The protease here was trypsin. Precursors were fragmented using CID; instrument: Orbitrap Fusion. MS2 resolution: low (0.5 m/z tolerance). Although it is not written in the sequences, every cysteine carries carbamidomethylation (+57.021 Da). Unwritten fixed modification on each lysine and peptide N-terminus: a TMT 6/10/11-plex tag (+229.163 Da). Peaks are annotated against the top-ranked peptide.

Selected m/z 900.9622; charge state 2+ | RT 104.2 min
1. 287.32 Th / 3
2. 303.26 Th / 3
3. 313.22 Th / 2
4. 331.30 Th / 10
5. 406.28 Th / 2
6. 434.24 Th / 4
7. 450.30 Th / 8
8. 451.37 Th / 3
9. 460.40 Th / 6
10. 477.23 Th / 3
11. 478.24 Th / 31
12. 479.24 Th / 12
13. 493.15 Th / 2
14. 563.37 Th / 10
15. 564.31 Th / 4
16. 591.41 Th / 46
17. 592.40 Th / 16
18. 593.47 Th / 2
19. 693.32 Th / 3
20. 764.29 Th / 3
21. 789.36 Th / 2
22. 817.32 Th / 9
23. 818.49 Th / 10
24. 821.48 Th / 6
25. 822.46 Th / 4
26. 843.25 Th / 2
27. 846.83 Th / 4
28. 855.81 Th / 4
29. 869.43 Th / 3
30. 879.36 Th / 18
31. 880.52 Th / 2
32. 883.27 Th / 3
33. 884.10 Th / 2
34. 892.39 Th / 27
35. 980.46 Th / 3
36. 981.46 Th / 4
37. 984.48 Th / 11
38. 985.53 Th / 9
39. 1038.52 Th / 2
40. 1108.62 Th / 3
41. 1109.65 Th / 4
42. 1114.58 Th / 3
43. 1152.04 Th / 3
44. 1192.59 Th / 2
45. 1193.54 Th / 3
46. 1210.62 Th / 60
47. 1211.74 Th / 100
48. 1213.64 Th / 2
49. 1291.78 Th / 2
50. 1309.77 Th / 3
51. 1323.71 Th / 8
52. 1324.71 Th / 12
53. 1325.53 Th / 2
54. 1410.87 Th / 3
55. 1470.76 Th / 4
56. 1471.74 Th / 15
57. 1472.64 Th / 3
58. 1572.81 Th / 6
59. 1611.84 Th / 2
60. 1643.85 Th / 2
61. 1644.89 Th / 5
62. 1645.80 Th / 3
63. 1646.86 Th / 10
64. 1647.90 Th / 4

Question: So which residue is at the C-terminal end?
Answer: R = arginine.

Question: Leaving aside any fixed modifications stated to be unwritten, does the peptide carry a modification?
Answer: None.

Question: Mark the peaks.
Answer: y6 693.32, y7 +A 764.29, y8 +G 821.48, y9 +Y 984.48, y11 +PE 1210.62, y12 +L 1323.71, y13 +F 1470.76, b1 +T 331.30, b2 +F 478.24, b3 +L 591.41, b5 +PE 817.32, b6 +Y 980.46, b8 +GA 1108.62, y11-H2O 1192.59, y11-NH3 1193.54, b2-H2O 460.40, b10-NH3 1291.78, a1 303.26, a2 450.30, a3 563.37, b2 isotope 479.24, y8 isotope 822.46

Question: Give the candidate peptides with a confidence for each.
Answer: TFLPEYGATVTGCR
Match probability: 99%

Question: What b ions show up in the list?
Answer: b1, b2, b3, b5, b6 and b8.

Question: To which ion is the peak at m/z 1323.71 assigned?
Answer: Identity of m/z 1323.71: y12 - the last 12 residues (LPEYGATVTGCR), charge 1+.